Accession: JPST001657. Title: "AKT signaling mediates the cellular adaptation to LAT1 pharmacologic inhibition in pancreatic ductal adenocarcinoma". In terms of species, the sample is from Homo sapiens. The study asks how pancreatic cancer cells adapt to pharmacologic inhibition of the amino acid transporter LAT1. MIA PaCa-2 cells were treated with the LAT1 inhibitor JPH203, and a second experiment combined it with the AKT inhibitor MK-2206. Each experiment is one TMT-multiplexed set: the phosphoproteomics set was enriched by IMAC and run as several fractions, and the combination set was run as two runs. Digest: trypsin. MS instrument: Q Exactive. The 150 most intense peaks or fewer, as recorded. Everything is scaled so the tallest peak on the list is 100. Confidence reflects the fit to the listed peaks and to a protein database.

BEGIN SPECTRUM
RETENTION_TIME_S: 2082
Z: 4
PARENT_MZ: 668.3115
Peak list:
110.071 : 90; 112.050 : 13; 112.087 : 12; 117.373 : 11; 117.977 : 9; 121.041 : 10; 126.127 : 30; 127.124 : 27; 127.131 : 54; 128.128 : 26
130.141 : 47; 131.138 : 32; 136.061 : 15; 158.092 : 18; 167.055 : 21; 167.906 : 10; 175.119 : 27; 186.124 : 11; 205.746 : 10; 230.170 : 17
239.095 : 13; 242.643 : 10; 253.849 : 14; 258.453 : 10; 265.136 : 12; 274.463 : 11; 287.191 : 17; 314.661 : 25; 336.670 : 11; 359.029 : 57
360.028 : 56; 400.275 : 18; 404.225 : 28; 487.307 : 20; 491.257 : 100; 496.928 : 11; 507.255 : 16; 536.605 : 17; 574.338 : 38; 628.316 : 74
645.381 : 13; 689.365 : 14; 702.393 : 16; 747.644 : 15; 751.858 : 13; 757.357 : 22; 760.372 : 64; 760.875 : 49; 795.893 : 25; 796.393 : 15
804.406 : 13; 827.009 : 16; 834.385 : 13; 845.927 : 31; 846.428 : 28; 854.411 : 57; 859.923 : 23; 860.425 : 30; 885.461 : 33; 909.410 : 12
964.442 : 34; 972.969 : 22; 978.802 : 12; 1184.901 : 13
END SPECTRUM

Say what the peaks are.
y1 +R at 175.119, y4 +ASA at 404.225, y5 +S at 491.257, y6 +H at 628.316, y6++ at 314.661, y7 +E at 757.357, y8 +P at 854.411, b1 +[+229.1629]-G at 287.191, b2 +L at 400.275, b3 +S at 487.307, b4 +S at 574.338, b5 +A at 645.381, b6 +G at 702.393, y1-NH3 at 158.092, b9-H3PO4 at 885.461, b14-H3PO4++ at 760.372, b15-H3PO4++ at 795.893, b16-H3PO4++ at 859.923, b18-H3PO4++ at 972.969, imm H at 110.071, imm R-NH3 at 112.087, whole tag at 230.170, reporter ion at 126.127, reporter ion at 127.124, reporter ion at 127.131, reporter ion at 128.128, reporter ion at 130.141, reporter ion at 131.138, b14-H3PO4++ iso1 at 760.875, b15-H3PO4++ iso1 at 796.393, b16-H3PO4++ iso1 at 860.425

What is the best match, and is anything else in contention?
[+229.1629]-GLSSAGGGS[+79.9663]PHREDAQPEHSASAR 99%

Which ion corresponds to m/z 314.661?
The peak at m/z 314.661 is assigned to y6++, which represents the last 6 residues (HSASAR), charge 2+.

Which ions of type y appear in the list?
y1, y4, y5, y6, y7 and y8.

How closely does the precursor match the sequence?
Error in ppm: +0.8 (calculated m/z 668.3109).

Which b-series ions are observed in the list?
b1, b2, b3, b4, b5 and b6.